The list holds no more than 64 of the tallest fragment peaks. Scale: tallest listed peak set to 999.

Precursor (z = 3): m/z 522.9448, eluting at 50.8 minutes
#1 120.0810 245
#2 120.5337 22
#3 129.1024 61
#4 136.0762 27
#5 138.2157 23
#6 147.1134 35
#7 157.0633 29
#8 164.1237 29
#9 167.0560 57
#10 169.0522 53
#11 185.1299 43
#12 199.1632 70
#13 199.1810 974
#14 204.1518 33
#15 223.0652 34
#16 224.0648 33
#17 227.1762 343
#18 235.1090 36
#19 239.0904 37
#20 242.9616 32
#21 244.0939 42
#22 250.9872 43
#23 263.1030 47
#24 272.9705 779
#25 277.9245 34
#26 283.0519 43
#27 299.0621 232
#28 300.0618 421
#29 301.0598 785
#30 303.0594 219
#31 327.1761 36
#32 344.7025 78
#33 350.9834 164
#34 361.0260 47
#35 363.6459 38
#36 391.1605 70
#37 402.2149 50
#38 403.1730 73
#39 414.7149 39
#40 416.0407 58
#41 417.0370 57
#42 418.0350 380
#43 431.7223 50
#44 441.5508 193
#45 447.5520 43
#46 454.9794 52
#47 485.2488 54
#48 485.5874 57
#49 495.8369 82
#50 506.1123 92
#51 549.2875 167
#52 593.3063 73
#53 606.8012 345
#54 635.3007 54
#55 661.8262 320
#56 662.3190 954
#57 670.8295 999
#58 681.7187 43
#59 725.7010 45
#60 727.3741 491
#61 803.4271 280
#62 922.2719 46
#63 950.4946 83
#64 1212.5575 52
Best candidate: LLQDFFN(deam)GKELNK
Confidence in the match: 95%
Other possibilities: -
PTMs: deamidation on N7
Precursor mass error: +2.3 ppm
Intensity explained: 55%
Cleavages seen: 8 of 12
Observed mass: 1565.813 Da
Residues the ladder does not order: G8-N12
Fragment ions: immonium F at 120.0810; y1-H2O+ at 129.1024; y1+ at 147.1134; a2+ at 199.1810; b2+ at 227.1762; int DF-CO at 235.1090; int QD at 244.0939; int DF at 263.1030; y6++ at 344.7025; int QDF at 391.1605; y7++ at 402.2149; y11+++ at 447.5520; y12+++ at 485.2488; y12+++ isotope at 485.5874; y9++ at 549.2875; y10++ at 606.8012; y11-H2O++ at 661.8262; y11-NH3++ at 662.3190; y11++ at 670.8295; y12++ at 727.3741; y7+ at 803.4271; y8+ at 950.4946

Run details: Biological source: Homo sapiens. Proteolysis was carried out with trypsin. Tandem mass spectra were obtained by HCD.